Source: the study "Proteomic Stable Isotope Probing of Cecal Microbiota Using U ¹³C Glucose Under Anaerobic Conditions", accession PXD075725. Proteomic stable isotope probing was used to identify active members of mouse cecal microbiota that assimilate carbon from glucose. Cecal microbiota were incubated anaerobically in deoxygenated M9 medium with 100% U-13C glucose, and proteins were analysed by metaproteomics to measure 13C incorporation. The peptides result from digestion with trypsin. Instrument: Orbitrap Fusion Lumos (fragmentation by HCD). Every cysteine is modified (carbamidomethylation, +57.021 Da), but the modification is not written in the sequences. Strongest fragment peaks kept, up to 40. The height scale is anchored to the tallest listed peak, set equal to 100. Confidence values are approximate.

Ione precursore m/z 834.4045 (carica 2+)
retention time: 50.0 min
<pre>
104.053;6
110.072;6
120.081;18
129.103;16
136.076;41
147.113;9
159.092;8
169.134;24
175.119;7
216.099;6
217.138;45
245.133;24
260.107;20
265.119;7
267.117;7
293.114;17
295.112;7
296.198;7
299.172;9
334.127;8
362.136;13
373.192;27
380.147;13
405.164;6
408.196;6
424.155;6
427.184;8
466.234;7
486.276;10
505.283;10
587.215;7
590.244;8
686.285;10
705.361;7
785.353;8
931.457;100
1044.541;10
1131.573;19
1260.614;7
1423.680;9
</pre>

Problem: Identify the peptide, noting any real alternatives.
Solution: IMYESLPEAECVVK (confidence 99%)

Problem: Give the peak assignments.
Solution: Imm-M at 104.05 | y1-H2O at 129.10 | Imm-Y at 136.08 | y1 at 147.11 | a2 at 217.14 | b2 at 245.13 | int(CV) at 260.11 | int(YE-CO) at 265.12 | int(MY-CO) at 267.12 | int(YE) at 293.11 | int(MY) at 295.11 | int(YES-H2O) at 362.14 | int(YES) at 380.15 | b3 at 408.20 | int(MYE) at 424.16 | int(PEAE) at 427.18 | y8^2+ at 466.23 | y4 at 505.28 | int(PEAEC) at 587.22 | int(PEAECV) at 686.29 | y6 at 705.36 | y8 at 931.46 | y9 at 1044.54 | y10 at 1131.57 | y11 at 1260.61 | y12 at 1423.68

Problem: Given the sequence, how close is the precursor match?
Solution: Calculation gives m/z 834.4046, hence an error of -0.1 ppm.

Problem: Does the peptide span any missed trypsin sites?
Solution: No, none.